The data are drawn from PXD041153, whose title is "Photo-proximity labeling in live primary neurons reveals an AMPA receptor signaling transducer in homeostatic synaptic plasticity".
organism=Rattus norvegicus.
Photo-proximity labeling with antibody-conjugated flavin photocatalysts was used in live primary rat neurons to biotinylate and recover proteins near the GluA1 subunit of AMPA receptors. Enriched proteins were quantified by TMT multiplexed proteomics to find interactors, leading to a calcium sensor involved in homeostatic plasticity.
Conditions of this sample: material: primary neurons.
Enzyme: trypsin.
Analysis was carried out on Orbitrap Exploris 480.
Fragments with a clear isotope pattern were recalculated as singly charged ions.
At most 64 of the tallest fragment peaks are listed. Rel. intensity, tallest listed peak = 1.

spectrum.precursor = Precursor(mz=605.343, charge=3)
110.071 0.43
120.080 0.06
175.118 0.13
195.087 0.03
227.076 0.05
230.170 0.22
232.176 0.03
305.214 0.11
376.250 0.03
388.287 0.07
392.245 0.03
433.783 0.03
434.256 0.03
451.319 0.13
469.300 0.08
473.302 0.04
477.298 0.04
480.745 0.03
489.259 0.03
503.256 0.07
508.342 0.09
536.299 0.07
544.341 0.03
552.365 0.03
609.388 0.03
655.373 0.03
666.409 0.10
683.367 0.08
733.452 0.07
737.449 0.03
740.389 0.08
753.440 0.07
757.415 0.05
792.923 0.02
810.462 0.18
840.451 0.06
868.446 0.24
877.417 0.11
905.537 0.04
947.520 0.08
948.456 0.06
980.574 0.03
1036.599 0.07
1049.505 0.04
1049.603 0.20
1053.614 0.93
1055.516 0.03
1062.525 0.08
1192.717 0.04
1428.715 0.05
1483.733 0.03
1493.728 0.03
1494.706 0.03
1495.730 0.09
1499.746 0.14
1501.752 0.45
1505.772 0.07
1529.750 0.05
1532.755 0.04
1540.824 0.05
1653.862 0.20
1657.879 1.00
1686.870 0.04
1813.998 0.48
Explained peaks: 175.118 = y1, 877.417 = y8, 948.456 = y9, 434.256 = b1, 433.783 = b2++, 469.300 = b3++, 1540.824 = b9, 683.367 = b7-NH3++, 1813.998 = precursor, 305.214 = whole tag
Best match: (+304.21)-EK(+304.21)APTC(+57.02)SASVR, 0.90
Elemental formula: C64[13C]14H134N18[15N]4O24S
Matched intensity: 16%
Cleavages seen: 5 of 10
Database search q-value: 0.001
Order not shown by the fragments: P4-S9